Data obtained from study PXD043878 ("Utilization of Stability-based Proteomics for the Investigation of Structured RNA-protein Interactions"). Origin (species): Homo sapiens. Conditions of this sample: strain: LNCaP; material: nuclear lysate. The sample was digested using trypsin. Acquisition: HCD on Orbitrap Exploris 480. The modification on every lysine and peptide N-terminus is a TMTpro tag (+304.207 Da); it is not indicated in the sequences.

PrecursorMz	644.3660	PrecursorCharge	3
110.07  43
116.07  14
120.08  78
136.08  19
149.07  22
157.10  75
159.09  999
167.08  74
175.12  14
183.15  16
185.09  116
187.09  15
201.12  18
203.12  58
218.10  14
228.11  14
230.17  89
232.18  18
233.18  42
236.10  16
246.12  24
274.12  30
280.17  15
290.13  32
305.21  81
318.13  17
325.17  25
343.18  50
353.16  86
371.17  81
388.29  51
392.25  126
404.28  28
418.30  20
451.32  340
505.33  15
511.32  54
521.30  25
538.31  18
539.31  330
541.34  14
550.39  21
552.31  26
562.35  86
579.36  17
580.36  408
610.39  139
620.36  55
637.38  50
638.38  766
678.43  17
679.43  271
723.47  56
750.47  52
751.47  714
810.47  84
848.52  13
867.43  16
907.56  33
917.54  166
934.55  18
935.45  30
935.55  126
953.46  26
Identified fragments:
  451.32 y1
  580.36 y2
  679.43 y3
  810.47 y4
  392.25 b1
  539.31 b2
  638.38 b3
  751.47 b4
  848.52 b5
  935.55 b6
  562.35 y2-18
  521.30 b2-18
  917.54 b6-18
  511.32 a2
  610.39 a3
  723.47 a4
  907.56 a6
  157.10 PS-28 internal
  167.08 PS-18 internal
  185.09 PS internal
  246.12 SW-28 internal
  274.12 SW internal
  290.13 WM-28 internal
  318.13 WM internal
  353.16 PSW-18 internal
  371.17 PSW internal
  120.08 Imm-F
  159.09 Imm-W
  305.21 whole tag
Interpretation: SFVLPSWMVEK, high, 99%
Mods: only the fixed ones | Calculated mass: 1930.0883 Da | Precursor mass error: -6.3 ppm | Share of listed intensity explained: 85% | Bond coverage: 10 of 10 | Stretches of unproven order: none